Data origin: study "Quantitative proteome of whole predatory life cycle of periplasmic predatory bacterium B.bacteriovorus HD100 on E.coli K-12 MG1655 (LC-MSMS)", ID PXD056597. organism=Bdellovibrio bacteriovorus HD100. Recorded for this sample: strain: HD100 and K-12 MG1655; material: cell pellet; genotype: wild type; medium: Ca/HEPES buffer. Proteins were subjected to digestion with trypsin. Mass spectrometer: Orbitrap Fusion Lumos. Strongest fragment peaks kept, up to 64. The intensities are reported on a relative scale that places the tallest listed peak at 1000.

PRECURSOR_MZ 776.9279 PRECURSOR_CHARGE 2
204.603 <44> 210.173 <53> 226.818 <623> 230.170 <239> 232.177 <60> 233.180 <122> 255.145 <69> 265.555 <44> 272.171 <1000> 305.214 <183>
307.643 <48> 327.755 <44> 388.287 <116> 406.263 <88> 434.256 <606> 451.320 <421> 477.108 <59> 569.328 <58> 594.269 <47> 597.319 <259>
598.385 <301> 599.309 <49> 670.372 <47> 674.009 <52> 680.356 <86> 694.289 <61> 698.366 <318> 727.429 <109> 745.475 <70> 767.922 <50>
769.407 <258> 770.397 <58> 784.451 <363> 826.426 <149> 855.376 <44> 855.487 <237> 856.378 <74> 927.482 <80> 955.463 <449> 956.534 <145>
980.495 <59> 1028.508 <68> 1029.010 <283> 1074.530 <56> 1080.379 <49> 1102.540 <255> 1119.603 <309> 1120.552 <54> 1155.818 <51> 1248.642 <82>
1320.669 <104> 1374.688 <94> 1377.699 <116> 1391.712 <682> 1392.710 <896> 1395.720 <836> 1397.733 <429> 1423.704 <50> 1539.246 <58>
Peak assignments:
| m/z | ion |
|---|---|
| 305.214 | intact tag |
| 406.263 | a_1 |
| 434.256 | b_1 |
| 451.320 | y_1 |
| 569.328 | a_2 |
| 597.319 | b_2 |
| 598.385 | y_2 |
| 670.372 | a_3 |
| 680.356 | b_3-H2O |
| 698.366 | b_3 |
| 727.429 | y_3 |
| 767.922 | parent-H2O^2 |
| 769.407 | b_4 |
| 784.451 | y_4 |
| 826.426 | b_5 |
| 855.487 | y_5 |
| 955.463 | b_6 |
| 956.534 | y_6 |
| 1102.540 | b_7 |
| 1119.603 | y_7 |
Leading candidate: [+304.2071]-EYTAGEFK[+304.2071]
Est. probability: 0.99
Modified residues: a TMTpro tag on the N-terminus and a TMTpro tag on K8; Molecular formula: C59[13C]14H111N11[15N]4O21; Calculated mass: 1551.8430 Da; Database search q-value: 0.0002; Order taken from the database: none